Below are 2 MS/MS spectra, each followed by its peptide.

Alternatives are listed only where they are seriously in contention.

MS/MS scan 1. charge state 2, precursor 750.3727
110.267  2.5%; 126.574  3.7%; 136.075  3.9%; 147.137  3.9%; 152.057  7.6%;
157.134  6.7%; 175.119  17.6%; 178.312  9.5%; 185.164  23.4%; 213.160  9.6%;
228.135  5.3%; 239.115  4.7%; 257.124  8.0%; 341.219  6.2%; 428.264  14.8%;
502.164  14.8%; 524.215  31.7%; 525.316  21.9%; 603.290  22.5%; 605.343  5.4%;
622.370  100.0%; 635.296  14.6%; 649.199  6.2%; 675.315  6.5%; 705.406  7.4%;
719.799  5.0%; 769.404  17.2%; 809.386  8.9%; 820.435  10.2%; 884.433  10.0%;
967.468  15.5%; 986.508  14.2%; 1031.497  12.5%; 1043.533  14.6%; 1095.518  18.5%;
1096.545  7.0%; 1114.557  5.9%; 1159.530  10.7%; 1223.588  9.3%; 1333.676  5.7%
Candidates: {"IVQQM(+15.99)DM(+15.99)PPPGVR": "99%"}
Formula: C63H106N18O20S2
Backbone bonds with an ion: 8 of 12
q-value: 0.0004
Source protein: DEAD-box ATP-dependent RNA helicase 52 (RH52, Q9M2F9)
Species: Arabidopsis thaliana
Precursor neutral mass: 1498.731 Da
Peak assignments:
  175.119 y1
  428.264 y4
  525.316 y5
  622.370 y6
  769.404 y7
  884.433 y8
  1159.530 y10
  213.160 b2
  341.219 b3
  605.343 y6-NH3
  705.406 y7-CH4SO
  820.435 y8-CH4SO
  967.468 y9-CH4SO
  1223.588 y11-CH4SO
  635.296 y11-H2O^2+
  185.164 a2
  228.135 internal VQ
  257.124 internal QQ

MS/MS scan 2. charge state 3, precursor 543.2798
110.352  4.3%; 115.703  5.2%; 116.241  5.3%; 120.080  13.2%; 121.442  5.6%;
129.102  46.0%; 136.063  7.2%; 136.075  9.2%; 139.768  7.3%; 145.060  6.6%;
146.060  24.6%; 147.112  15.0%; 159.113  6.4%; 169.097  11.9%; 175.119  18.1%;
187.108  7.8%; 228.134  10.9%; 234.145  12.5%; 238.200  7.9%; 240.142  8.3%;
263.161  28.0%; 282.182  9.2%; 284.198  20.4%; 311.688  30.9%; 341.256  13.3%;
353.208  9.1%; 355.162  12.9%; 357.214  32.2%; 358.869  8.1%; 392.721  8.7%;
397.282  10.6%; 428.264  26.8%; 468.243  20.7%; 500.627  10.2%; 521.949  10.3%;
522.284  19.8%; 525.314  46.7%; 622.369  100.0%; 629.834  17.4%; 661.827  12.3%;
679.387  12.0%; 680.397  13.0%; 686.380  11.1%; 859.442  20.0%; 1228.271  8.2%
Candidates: {"KIVQQM(+15.99)DM(+15.99)PPPGVR": "90%"}
Formula: C69H118N20O21S2
Backbone bonds with an ion: 6 of 13
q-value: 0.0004
Source protein: DEAD-box ATP-dependent RNA helicase 52 (RH52, Q9M2F9)
Species: Arabidopsis thaliana
Precursor neutral mass: 1626.818 Da
Peak assignments:
  175.119 y1
  428.264 y4
  525.314 y5
  263.161 y5^2+
  622.369 y6
  311.688 y6^2+
  341.256 b3
  859.442 b7
  521.949 parent-CH4SO^3+

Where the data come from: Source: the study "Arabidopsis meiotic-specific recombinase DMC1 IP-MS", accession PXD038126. The sample was prepared from Arabidopsis thaliana. Anti-FLAG immunoprecipitation; reduction with DTT, acrylamide alkylation, FASP trypsin digestion; nanoLC (EASY-nLC 1200, C18) coupled to Orbitrap Fusion Lumos, HCD data-dependent MS/MS; Proteome Discoverer/Mascot search with lysine ubiquitination. Proteins were cut into peptides with trypsin. Note that the data were acquired on Orbitrap Fusion Lumos with HCD fragmentation.